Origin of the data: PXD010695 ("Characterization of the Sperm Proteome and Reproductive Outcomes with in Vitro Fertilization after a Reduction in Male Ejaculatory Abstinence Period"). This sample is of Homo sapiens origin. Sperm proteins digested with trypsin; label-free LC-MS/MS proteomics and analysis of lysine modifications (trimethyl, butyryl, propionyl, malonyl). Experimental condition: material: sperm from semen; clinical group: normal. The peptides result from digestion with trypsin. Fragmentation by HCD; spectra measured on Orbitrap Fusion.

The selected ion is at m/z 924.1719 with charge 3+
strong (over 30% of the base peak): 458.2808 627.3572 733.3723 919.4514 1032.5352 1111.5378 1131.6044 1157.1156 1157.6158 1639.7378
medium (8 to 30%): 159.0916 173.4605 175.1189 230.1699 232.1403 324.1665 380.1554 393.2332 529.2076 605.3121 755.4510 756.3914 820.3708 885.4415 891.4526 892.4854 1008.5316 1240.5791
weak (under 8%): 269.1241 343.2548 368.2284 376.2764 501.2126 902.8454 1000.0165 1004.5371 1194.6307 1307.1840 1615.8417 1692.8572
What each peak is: {"y(1) +R": 175.1189, "y(17)++": 1008.5316, "y(20)++ +PTV": 1157.1156, "b(1) +[TMT6plex]-L": 343.2548, "b(2) +D": 458.2808, "b(5) +PTV": 755.4510, "y(3)-NH3": 368.2284, "y(17)-NH3++": 1000.0165, "whole tag": 230.1699, "y(20)++ iso1": 1157.6158}
Possible identities:
  [TMT6plex]-LDPTVPPLPFREEVYTSSQPLR	60%
  none of these	40%
Probably co-isolated: [TMT6plex]-YPDQWIVPGGGMEPEEEPGGAAVR, charge 3, m/z 924.12; its peaks: b(3) 605.3121, y(7) 627.3572, b(4) 733.3723, y(9) 885.4415, b(5) 919.4514, b(6) 1032.5352, y(11) 1111.5378, b(7) 1131.6044, y(12) 1240.5791, y(17) 1639.7378